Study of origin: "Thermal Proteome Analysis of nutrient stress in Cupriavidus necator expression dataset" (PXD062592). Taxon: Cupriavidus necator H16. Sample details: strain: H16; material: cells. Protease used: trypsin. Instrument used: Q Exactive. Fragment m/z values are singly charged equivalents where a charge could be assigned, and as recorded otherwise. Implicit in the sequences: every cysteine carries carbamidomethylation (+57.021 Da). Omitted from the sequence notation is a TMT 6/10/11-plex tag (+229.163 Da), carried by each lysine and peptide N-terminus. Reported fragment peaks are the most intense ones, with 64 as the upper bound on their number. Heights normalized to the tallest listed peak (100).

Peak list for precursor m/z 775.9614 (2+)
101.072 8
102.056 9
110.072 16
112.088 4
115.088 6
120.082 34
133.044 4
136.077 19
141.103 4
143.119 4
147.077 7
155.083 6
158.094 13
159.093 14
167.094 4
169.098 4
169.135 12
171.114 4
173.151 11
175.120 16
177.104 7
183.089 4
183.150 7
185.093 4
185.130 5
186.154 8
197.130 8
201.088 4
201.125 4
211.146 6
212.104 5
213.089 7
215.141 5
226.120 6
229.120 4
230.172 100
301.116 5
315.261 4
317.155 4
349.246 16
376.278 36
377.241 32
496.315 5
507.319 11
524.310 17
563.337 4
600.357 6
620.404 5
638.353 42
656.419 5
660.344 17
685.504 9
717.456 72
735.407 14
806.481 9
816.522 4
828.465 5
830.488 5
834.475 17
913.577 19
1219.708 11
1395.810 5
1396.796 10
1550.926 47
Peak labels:
| m/z | ion |
|---|---|
| 376.278 | y1 |
| 507.319 | y2 |
| 620.404 | y3 |
| 717.456 | y4 |
| 816.522 | y5 |
| 913.577 | y6 |
| 377.241 | b1 |
| 524.310 | b2 |
| 638.353 | b3 |
| 735.407 | b4 |
| 834.475 | b5 |
| 349.246 | a1 |
| 496.315 | a2 |
| 806.481 | a5 |
| 1550.926 | precursor |
| 120.082 | immonium F |
| 230.172 | whole tag |
Proposed peptides:
#1 FFNPVPLMK (prob. 99%)
Modified residues: only the fixed ones
Chemical formula: C70[13C]8H121N13[15N]2O15S
Mass error: -0.9 ppm
Bond coverage: 8 of 8
Residues whose order the peaks leave open: none